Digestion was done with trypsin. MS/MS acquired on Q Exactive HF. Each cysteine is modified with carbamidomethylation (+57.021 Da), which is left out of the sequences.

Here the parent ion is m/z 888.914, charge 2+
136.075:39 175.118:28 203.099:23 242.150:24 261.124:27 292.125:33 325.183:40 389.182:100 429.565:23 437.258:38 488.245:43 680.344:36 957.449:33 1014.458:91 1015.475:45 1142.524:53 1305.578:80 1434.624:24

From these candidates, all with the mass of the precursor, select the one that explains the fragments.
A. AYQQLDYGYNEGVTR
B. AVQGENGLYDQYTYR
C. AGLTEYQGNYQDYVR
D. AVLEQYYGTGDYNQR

The answer is C. b and y ions with a match: 1 for A, 1 for B, 9 for C and 1 for D.

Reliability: 0.99
Explained peaks: y8 = 1014.458 | y10 = 1305.578 | y9 = 1142.524 | b4-18 = 325.183 | imm(Y) = 136.075 | y3 = 437.258 | y5 = 680.344 | y7 = 957.449 | y1 = 175.118 | y11 = 1434.624 | b3 = 242.150